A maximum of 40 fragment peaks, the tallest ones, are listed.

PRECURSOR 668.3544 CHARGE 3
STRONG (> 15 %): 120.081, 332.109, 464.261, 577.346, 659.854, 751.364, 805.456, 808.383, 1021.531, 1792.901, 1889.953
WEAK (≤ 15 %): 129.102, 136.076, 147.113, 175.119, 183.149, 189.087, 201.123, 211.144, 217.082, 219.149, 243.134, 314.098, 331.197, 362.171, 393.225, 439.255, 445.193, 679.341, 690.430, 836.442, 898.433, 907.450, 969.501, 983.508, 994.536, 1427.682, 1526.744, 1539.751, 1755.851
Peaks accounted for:
120.081  immonium F
136.076  immonium Y
175.119  y1
183.149  a2
211.144  b2
679.341  y5
808.383  y6
907.450  y7
1539.751  y13
1792.901  y15
1889.953  y16
Matches:
- IPPRPPGYAFVEFEEVR 90%
Mods: none | Elemental formula: C95H139N23O25 | Theoretical neutral mass: 2002.0312 Da | Intensity explained: 37% | Precursor neutral mass: 2002.041 Da

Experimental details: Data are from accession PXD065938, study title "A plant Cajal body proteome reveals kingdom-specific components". In terms of species, the sample is from Nicotiana benthamiana. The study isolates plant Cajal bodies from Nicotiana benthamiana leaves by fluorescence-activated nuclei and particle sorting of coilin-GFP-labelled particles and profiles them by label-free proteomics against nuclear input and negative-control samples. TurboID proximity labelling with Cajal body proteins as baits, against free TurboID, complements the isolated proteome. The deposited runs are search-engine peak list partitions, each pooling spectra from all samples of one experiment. Conditions of this sample: material: leaf nuclear fractions and isolated Cajal bodies; extract: fluorescence-activated sorted nuclei and particles, crosslink reversed; method: label-free, Orbitrap Exploris 480, top20 HCD; pooled peak list. Protein digestion was performed with trypsin. These are deconvoluted peaks, so an ion of higher charge, the precursor included, can appear at its 1+ m/z.